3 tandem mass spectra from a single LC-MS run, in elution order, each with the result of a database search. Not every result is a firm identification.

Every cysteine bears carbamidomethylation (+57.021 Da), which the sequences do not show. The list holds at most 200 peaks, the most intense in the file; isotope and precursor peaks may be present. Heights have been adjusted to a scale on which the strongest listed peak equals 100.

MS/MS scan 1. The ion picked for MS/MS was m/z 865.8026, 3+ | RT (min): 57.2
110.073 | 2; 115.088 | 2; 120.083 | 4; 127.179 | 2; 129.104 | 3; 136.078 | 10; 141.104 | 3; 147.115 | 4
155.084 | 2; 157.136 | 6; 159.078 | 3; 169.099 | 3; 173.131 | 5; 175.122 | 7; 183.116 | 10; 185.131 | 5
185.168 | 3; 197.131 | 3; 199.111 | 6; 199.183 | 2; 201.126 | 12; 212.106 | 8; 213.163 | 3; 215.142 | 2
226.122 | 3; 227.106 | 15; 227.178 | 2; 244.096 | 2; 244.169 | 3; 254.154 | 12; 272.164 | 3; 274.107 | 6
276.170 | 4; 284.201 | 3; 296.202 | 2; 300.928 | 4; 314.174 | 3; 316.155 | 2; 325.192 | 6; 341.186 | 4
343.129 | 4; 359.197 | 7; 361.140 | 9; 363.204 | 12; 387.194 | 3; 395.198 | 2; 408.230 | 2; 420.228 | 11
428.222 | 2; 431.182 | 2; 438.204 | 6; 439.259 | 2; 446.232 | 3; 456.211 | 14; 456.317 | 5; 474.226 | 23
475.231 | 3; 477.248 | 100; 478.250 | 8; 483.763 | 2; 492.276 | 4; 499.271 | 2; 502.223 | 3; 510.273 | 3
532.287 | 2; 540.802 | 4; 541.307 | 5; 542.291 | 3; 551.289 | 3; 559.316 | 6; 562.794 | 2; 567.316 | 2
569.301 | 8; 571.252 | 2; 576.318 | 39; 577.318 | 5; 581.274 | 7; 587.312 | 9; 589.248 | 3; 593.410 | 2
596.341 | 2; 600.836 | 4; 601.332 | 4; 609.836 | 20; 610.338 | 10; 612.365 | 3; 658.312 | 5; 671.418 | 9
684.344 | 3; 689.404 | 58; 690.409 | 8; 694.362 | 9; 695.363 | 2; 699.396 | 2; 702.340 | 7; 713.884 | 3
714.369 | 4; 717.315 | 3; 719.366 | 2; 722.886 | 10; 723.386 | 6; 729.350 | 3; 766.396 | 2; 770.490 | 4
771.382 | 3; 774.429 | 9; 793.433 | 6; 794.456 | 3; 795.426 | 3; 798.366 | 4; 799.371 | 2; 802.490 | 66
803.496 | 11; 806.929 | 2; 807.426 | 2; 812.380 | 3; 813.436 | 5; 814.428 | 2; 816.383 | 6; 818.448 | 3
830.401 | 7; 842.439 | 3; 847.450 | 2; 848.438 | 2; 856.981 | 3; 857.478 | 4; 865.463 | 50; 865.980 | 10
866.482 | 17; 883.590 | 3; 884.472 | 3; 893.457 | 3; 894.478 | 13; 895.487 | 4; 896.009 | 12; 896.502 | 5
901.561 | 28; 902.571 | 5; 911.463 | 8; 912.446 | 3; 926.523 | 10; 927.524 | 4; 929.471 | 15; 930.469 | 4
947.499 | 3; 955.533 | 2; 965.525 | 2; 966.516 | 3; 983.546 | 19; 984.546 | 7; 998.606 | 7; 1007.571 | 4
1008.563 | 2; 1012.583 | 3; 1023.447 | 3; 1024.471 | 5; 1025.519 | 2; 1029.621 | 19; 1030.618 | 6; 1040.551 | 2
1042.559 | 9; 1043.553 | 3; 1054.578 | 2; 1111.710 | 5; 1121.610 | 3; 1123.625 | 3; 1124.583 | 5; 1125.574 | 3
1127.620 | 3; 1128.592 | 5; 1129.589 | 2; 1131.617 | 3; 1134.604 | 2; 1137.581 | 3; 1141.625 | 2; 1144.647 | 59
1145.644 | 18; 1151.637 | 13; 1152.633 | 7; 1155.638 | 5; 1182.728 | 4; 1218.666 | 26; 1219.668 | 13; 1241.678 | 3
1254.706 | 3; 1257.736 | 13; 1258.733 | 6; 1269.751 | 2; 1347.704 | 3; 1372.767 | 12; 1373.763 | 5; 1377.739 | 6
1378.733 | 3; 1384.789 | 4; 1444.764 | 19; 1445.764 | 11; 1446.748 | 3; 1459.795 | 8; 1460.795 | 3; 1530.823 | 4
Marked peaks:
b11^2 576.318
y10 1218.666
y10^2 609.836
y12 1444.764
b9 983.546
b11 1151.637
y10 iso1 1219.668
y7 894.478
y3 363.204
y12 iso1 1445.764
b8 926.523
y12^2 722.886
y10^2 iso1 610.338
y5 694.362
b9 iso1 984.546
y1 175.122
y4 581.274
b11 iso1 1152.633
y12^2 iso1 723.386
int(PNL) 325.192
int(PEPN) 438.204
y6 793.433
b13 1377.739
b7 813.436
b10^2 iso1 541.307
imm F 120.083
b8 iso1 927.524
y2 276.170
b10^2 540.802
y8 1007.571
y10-H2O^2 iso1 601.332
y12-NH3^2 714.369
y7 iso1 895.487
y10-H2O^2 600.836
b9^2 492.276
b5 612.365
b7-H2O 795.426
y12-H2O^2 713.884
int(PEPNL) 551.289
y9 1121.610
b13 iso1 1378.733
y11 1347.704
int(GPA) 226.122
b9-NH3 966.516
b9-H2O 965.525
b10-NH3^2 532.287
b11-NH3 1134.604
b9-NH3^2 483.763
imm H 110.073
y5 iso1 695.363
y14^2 iso1 807.426
int(PAPE) 395.198
b11-H2O^2 567.316
y19-NH3^2 1040.551
y14^2 806.929
b4 499.271
b6 699.396
Proposed peptides:
#1 FLHTLSNLGPAPEPNLTVLW(+31.99)STR | 0.90
Precursor error: +14.1 ppm
Explained intensity: 27%
Precursor neutral mass: 2594.386 Da

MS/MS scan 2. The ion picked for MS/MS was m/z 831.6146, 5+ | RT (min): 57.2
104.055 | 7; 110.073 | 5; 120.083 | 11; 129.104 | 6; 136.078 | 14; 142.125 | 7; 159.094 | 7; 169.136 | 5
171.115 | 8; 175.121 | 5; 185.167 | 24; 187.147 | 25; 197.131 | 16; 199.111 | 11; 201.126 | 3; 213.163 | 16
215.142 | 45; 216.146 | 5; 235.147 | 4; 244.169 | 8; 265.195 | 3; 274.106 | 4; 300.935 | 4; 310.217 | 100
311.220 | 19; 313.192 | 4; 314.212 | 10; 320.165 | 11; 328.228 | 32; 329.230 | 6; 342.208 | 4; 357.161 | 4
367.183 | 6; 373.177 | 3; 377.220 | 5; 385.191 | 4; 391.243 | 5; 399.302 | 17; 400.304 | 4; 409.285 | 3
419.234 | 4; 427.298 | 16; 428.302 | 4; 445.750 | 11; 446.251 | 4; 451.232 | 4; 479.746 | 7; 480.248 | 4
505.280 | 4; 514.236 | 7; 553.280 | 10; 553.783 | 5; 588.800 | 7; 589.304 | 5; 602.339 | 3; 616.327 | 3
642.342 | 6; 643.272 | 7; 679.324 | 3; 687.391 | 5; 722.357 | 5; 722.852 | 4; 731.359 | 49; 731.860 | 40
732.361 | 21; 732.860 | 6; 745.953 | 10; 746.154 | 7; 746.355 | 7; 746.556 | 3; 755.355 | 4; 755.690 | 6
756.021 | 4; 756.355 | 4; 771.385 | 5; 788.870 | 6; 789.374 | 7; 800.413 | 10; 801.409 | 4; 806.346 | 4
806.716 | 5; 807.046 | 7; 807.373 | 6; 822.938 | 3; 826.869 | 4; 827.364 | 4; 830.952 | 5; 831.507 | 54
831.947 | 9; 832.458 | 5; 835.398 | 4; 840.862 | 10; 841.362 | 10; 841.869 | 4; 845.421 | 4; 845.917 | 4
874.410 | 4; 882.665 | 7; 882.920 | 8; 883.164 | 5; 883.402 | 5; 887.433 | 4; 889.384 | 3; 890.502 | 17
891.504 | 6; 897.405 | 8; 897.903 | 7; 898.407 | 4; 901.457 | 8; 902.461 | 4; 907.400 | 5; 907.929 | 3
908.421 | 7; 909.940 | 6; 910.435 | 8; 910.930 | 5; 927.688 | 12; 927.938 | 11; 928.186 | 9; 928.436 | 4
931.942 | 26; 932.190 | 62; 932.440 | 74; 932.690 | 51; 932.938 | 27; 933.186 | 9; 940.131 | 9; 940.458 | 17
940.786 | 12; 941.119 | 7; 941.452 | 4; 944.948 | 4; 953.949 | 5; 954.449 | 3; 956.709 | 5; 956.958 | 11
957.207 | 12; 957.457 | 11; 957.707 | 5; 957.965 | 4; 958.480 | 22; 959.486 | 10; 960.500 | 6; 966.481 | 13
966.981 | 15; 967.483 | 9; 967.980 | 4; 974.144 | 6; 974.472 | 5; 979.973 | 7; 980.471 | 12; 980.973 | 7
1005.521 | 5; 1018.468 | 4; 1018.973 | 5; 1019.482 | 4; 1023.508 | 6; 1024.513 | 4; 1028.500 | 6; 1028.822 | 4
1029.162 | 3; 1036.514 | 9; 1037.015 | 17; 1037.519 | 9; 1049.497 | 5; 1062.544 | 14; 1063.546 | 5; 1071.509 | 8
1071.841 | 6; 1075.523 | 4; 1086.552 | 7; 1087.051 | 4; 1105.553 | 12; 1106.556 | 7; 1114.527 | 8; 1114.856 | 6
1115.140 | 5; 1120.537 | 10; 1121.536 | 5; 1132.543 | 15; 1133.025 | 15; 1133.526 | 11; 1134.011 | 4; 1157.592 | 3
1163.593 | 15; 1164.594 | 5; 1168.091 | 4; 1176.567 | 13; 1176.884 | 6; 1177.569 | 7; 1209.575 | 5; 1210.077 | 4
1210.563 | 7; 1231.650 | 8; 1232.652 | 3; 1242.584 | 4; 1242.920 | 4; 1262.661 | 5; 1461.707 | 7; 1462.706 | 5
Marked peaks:
b3-H2O 310.217
y14^2 731.359
b2 215.142
y14^2 iso1 731.860
b3 328.228
a2 187.147
int(IV-CO) 185.167
y9 958.480
y14^2 iso2 732.361
b3-H2O iso1 311.220
a4 399.302
y26^3 iso1 940.458
b4 427.298
b2-H2O 197.131
int(IV) 213.163
y18^2 iso1 966.981
imm Y 136.078
y18^2 966.481
y10 1105.553
y26^3 iso2 940.786
y9^3 320.165
int(PT) 199.111
imm F 120.083
y9 iso1 959.486
y7 800.413
y10^2 553.280
int(TIV) 314.212
y26^3 940.131
y18^2 iso2 967.483
int(PT-CO) 171.115
y17^2 iso1 910.435
y8 901.457
y9^2 479.746
int(PTWE) 514.236
y10 iso1 1106.556
imm W 159.094
y14 1461.707
imm M 104.055
y26^3 iso3 941.119
y11^2 588.800
y15^2 iso1 789.374
y17^2 909.940
y15^2 788.870
y5 642.342
b3 iso1 329.230
y14^2 iso3 732.860
int(PTW-H2O) 367.183
y11^2 iso1 589.304
imm H 110.073
y10^2 iso1 553.783
y17^2 iso2 910.930
y14 iso1 1462.706
y1 175.121
b2 iso1 216.146
y3 377.220
y14-H2O^2 722.357
b4 iso1 428.302
y4 505.280
int(PTW) 385.191
int(PTWEEY) 806.346
y16^2 iso1 845.917
a4 iso1 400.304
y16^2 845.421
y9^2 iso1 480.248
y8^2 451.232
y8 iso1 902.461
y18^2 iso3 967.980
int(PGMA) 357.161
int(SAD) 274.106
y7 iso1 801.409
b4-H2O 409.285
Proposed peptides:
#1 LTIVPTWEEYTPHSADEHIIELDPGMAFGTGTHQTTR at M+3 | 0.90
Explained intensity: 44%
Precursor neutral mass: 4153.037 Da (M+3 peak)

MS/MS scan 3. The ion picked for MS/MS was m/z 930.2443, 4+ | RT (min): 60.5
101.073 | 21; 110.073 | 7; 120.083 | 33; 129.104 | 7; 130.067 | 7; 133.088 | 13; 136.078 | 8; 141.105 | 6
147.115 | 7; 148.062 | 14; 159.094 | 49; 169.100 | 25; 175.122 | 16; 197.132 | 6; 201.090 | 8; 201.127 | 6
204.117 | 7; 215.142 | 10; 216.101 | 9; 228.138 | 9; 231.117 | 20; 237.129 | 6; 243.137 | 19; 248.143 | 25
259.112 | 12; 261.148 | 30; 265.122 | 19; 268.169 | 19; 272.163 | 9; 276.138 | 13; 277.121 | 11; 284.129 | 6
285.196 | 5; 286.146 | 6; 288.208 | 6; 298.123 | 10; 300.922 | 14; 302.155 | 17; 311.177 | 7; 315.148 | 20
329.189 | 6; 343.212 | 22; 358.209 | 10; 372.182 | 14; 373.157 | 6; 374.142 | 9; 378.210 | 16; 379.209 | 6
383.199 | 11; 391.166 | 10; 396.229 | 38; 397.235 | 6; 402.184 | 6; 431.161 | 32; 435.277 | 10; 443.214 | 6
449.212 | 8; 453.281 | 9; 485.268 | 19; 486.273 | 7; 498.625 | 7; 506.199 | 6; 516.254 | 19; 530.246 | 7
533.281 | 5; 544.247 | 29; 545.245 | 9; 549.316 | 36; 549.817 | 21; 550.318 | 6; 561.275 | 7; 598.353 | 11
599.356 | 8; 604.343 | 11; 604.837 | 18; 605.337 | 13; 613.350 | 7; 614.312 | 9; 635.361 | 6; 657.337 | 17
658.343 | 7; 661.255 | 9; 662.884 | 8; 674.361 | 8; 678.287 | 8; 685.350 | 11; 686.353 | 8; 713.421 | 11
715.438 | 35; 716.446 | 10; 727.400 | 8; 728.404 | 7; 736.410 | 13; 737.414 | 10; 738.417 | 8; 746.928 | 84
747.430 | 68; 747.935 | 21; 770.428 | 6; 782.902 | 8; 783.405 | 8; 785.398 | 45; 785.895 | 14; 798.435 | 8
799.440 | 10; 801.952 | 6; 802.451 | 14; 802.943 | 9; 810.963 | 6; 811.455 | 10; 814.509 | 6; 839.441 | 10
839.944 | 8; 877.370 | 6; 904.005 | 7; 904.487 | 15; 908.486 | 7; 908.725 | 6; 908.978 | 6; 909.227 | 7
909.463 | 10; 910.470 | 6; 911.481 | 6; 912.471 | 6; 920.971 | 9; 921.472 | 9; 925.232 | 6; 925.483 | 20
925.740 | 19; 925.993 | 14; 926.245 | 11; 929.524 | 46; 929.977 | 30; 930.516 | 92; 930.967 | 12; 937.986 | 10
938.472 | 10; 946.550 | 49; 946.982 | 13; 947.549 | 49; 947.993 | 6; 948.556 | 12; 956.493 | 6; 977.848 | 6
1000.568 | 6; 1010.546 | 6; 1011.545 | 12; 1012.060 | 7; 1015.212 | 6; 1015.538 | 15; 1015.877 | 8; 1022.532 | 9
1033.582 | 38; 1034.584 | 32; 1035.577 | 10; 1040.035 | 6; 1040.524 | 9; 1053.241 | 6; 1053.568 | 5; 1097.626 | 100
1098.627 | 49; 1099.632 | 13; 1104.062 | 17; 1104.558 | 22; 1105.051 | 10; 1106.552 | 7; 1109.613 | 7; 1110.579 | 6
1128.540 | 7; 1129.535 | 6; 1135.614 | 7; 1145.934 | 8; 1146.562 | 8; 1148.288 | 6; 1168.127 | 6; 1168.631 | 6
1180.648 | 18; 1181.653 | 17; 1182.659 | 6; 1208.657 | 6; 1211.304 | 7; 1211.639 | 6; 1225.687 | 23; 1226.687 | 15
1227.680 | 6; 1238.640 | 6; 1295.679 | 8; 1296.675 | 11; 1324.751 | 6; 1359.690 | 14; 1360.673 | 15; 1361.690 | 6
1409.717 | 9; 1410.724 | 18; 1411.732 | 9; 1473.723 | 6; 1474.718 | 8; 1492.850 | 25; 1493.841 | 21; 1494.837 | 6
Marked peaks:
y10 1097.626
y14^2 746.928
y14^2 iso1 747.430
y10 iso1 1098.627
imm W 159.094
int(QPAV) 396.229
y10^2 549.316
y6 715.438
imm F 120.083
b4-NH3 431.161
b5-NH3 544.247
int(PA) 169.100
a2 248.143
y14 1492.850
y11 1225.687
b19-H2O^2 iso1 1104.558
y3 343.212
y14^2 iso2 747.935
a1 101.073
y10^2 iso1 549.817
y14 iso1 1493.841
int(QW) 315.148
prec-NH3^4 925.740
int(PAV) 268.169
y11-NH3^2 604.837
b19-H2O^2 1104.062
b6-NH3 657.337
y1 175.122
y27^3 iso1 1015.538
y11 iso1 1226.687
prec-NH3^4 iso1 925.993
y15-NH3^2 802.451
b2 276.138
y11-NH3^2 iso1 605.337
b17-H2O^2 946.982
y10 iso2 1099.632
y18^2 1011.545
b2-NH3 259.112
int(PGEV) 383.199
y11-H2O^2 604.343
prec-NH3^4 iso2 926.245
int(IT) 215.142
b3 391.166
y6 iso1 716.446
b19-H2O^2 iso2 1105.051
b15-H2O^2 839.441
int(VQ) 228.138
int(SQ) 216.101
int(ALS) 272.163
b18-NH3^2 1040.524
b5-NH3 iso1 545.245
b3-NH3 374.142
b14-H2O^2 iso1 783.405
b6 674.361
b14-H2O^2 782.902
int(EA) 201.090
b15-H2O^2 iso1 839.944
y27^3 iso2 1015.877
y12^2 662.884
y16^2 904.005
imm H 110.073
y11^2 613.350
b5 561.275
b6-NH3 iso1 658.343
y30^3 1109.613
int(SQWQ) 530.246
int(LSQ-H2O) 311.177
y7 814.509
y14 iso2 1494.837
b18-H2O^2 1040.035
int(LSQ) 329.189
int(SQW) 402.184
int(PGE) 284.129
y21^2 1168.127
y15^2 810.963
y11-NH3 1208.657
int(PA-CO) 141.105
y10^2 iso2 550.318
int(DGL) 286.146
y9 1000.568
y15-H2O^2 801.952
y11 iso2 1227.680
y27^3 1015.212
y12 1324.751
int(LS) 201.127
int(VP) 197.132
b3-H2O 373.157
int(QPAV) iso1 397.235
y21^2 iso1 1168.631
a5 533.281
Proposed peptides:
#1 QFDGLIITEEHVEALSQWQPAVQPGEVPFKPAR at M+1 | 0.80
#2 QFDGLIITEEHVEALSQWQ(+0.98)PAVQPGEVPFKPAR | 0.05
#3 none of these | 0.15
Precursor neutral mass: 3716.948 Da (M+1 peak)

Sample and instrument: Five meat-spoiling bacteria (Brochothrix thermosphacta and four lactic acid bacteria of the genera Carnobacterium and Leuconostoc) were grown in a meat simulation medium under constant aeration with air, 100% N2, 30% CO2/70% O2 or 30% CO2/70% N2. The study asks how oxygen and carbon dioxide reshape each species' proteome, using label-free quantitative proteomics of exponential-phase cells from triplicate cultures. enzyme=trypsin. MS2 spectra: HCD, acquired on Q Exactive HF-X.